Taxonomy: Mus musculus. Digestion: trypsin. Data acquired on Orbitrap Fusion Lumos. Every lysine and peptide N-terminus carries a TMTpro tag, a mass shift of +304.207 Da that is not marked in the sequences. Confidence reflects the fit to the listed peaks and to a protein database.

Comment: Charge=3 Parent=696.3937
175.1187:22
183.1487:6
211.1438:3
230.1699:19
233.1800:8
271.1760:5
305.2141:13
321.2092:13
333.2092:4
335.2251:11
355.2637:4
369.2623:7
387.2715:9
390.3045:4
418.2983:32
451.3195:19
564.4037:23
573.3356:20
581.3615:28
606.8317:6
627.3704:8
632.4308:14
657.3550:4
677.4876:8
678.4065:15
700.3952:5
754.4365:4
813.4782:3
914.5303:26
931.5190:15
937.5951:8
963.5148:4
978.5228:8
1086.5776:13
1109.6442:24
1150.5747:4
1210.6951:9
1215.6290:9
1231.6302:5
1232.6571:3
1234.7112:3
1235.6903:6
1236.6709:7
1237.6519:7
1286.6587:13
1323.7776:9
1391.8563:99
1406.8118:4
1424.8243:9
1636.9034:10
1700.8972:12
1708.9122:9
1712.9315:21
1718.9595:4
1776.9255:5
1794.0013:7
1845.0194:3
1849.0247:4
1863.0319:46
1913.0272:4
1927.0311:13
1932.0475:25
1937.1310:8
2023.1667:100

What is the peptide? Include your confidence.
* KAEGDTLTM(ox)EVLR	almost certain, 99%

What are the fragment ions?
914.5303 y8-CH4SO | 1109.6442 b5 | 175.1187 y1 | 1086.5776 y10-CH4SO | 305.2141 whole tag | 1286.6587 y12-CH4SO | 1700.8972 b10 | 1636.9034 b10-CH4SO | 1323.7776 b7 | 1210.6951 b6 | 1424.8243 b8 | 387.2715 y3 | 978.5228 y8 | 937.5951 b3 | 369.2623 b1²⁺ | 700.3952 y6-CH4SO | 271.1760 y2-NH3 | 1150.5747 y10 | 1406.8118 b8-H2O | 813.4782 y7-CH4SO

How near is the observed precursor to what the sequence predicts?
The calculated m/z comes out at 696.3936, for an error of +0.2 ppm.